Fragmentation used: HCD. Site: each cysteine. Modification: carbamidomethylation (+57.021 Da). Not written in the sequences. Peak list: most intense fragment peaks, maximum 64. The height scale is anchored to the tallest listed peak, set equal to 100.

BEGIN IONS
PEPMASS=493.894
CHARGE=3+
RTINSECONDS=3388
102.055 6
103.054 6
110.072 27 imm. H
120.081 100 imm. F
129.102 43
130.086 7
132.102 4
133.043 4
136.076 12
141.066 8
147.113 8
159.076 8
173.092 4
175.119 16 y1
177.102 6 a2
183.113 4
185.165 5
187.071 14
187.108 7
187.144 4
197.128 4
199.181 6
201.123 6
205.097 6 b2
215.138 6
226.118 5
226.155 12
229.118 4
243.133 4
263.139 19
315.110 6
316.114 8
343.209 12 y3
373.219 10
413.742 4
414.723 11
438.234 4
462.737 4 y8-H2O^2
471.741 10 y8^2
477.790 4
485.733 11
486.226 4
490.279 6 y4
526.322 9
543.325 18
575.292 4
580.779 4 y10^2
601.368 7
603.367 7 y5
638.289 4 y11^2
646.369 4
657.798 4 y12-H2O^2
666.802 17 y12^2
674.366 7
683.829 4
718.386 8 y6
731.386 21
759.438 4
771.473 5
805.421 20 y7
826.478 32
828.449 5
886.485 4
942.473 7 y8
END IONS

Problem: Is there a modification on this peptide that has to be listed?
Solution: Nope.

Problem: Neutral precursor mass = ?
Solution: 1478.660 Da, i.e. (m/z − 1.00728) × 3.

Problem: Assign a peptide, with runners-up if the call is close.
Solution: FGDSMHSDIFPAR
Match confidence: 99%

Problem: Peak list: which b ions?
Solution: b2.

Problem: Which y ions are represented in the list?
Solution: y1, y3, y4, y5, y6, y7, y8, y10, y11 and y12.

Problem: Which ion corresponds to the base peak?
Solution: For m/z 120.081, the assignment is imm. F: the immonium ion of phenylalanine.